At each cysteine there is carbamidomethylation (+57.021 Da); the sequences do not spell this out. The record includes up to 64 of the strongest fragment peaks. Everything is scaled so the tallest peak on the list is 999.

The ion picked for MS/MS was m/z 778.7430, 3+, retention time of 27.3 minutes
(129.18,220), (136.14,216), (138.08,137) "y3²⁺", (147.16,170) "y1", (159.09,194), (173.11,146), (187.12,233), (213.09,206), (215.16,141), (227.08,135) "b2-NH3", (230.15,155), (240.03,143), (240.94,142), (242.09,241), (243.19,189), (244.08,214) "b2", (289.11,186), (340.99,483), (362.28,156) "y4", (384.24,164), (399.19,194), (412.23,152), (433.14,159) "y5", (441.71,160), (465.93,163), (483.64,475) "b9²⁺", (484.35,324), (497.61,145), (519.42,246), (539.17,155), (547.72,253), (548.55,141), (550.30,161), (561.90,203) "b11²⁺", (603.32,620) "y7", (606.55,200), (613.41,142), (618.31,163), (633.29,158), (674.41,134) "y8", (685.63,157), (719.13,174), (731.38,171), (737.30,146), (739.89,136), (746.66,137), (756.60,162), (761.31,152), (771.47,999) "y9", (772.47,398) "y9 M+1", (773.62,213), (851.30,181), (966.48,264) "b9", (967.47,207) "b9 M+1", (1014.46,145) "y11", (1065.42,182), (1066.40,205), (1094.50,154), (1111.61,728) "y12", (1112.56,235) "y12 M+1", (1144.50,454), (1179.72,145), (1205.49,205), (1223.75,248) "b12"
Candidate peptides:
1. DKRPLSGPDVGTPDQPAGLASGAK	0.99
Chemical formula: C99H164N30O35
Error: +4.1 ppm
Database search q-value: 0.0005

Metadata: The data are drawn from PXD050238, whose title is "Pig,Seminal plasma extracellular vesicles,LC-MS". Taxonomy: Sus scrofa domesticus. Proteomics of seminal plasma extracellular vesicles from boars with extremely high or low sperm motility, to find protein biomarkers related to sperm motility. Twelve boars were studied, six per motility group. Conditions of this sample: strain: Yorkshire; material: seminal plasma extracellular vesicles; extract: ultracentrifugation-isolated vesicles, urea lysis, FASP trypsin digest. Digestion: trypsin. Instrument used: Orbitrap Fusion. Fragmentation used: HCD. Fragment tolerance: 0.5 m/z.